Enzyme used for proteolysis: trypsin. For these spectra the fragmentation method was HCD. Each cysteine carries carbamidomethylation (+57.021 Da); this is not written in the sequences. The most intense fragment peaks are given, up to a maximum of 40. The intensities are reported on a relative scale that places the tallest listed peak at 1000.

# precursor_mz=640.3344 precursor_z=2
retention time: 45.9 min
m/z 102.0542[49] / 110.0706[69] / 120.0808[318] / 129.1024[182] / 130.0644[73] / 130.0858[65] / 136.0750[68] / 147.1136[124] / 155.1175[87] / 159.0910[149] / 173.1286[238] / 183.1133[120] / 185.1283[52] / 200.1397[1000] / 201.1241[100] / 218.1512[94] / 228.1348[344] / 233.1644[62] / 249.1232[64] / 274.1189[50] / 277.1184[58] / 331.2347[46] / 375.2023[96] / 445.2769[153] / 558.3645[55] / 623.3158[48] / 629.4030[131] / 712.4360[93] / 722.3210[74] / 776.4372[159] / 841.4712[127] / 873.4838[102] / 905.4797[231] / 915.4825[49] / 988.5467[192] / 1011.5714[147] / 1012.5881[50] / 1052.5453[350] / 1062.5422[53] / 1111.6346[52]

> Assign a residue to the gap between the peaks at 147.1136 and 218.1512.
Measured gap 71.0376 versus residue mass 71.0371: a match to alanine (A).

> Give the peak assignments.
y1 +K 147.1136, y2 +A 218.1512, y3 +L 331.2347, y4 +N 445.2769, y5 +I 558.3645, y6 +A 629.4030, y7 +M(ox) 776.4372, y8 +E 905.4797, y9 +F 1052.5453, b2 +NL 228.1348, b3 +F 375.2023, b6 +EM(ox)A 722.3210, b9 +INL 1062.5422, y1-H2O 129.1024, y1-NH3 130.0858, y2-NH3 201.1241, y7-CH4SO 712.4360, y9-CH4SO 988.5467, a2 200.1397, internal AI 185.1283, internal FE-CO 249.1232, internal FE 277.1184, imm(E) 102.0542, imm(F) 120.0808

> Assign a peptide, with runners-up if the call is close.
NLFEM(ox)AINLAK
Confidence: probable
Runners-up: none in contention